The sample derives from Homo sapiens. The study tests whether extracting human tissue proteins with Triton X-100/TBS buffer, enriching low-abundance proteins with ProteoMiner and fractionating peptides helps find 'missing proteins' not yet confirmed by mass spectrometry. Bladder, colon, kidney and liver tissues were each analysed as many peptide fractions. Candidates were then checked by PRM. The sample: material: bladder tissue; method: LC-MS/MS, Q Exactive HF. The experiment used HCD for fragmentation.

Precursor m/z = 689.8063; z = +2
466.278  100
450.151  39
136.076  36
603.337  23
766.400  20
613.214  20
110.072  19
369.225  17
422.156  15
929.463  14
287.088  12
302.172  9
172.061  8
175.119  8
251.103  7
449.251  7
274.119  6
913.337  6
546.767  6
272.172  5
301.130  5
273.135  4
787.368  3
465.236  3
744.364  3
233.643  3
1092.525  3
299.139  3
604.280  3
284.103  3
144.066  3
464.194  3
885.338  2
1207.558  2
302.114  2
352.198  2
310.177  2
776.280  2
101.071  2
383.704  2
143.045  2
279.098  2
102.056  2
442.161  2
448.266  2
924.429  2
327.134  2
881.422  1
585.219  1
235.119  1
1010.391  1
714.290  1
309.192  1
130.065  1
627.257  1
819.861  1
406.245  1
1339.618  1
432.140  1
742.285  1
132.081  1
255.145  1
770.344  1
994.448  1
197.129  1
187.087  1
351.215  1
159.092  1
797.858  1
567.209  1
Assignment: [Acetyl]-EDYYYHPPPR
Assignment confidence: almost certain
Modifications: acetylation on the N-terminus; Theoretical neutral mass: 1377.5990 Da; Intensity explained: 90%; Taxon: Homo sapiens
Peaks accounted for:
y(1)	175.119
y(2)	272.172
y(3)	369.225
y(4)	466.278
y(5)	603.337
y(5)^2+	302.172
y(6)	766.400
y(6)^2+	383.704
y(7)	929.463
y(7)^2+	465.236
y(8)	1092.525
y(8)^2+	546.767
y(9)	1207.558
y(9)^2+	604.280
b(1)	172.061
b(2)	287.088
b(3)	450.151
b(4)	613.214
b(5)	776.280
b(6)	913.337
b(7)	1010.391
y(2)-17	255.145
y(3)-18	351.215
y(3)-17	352.198
y(4)-18	448.266
y(4)-17	449.251
b(3)-18	432.140
a(1)	144.066
a(3)	422.156
a(4)	585.219
a(6)	885.338
HP internal	235.119
DY-28 internal	251.103
YH-28 internal	273.135
DY internal	279.098
YY-28 internal	299.139
YH internal	301.130
YY internal	327.134
DYY internal	442.161
YYH internal	464.194
YYYH internal	627.257
imm. E	102.056
imm. H	110.072
imm. Y	136.076